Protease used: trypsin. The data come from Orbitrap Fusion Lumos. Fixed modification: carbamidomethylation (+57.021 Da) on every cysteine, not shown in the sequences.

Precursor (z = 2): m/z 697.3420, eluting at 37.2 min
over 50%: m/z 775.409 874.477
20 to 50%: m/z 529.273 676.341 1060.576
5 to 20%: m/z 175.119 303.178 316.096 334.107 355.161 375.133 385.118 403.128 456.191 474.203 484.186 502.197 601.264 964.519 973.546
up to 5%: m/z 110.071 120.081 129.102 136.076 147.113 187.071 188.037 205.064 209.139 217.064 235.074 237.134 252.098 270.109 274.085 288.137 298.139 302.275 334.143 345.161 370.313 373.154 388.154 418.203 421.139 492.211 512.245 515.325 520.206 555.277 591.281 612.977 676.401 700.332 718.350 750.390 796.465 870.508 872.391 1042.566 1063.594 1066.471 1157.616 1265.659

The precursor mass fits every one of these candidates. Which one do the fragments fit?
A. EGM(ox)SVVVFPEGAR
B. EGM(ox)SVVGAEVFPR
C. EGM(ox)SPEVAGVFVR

A, peptide EGM(ox)SVVVFPEGAR.

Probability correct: 0.99
Identified fragments:
  175.119 y1
  303.178 y3
  529.273 y5
  676.341 y6
  775.409 y7
  874.477 y8
  973.546 y9
  1060.576 y10
  187.071 b2
  334.107 b3
  421.139 b4
  520.206 b5
  718.350 b7
  512.245 y5-17
  1042.566 y10-18
  270.109 b3-64
  316.096 b3-18
  403.128 b4-18
  502.197 b5-18
  555.277 b6-64
  601.264 b6-18
  700.332 b7-18
  492.211 a5
  205.064 internal-GM(ox)
  217.064 internal-M(ox)S-18
  235.074 internal-M(ox)S
  334.143 internal-M(ox)SV
  355.161 internal-PEGA
  120.081 imm(F)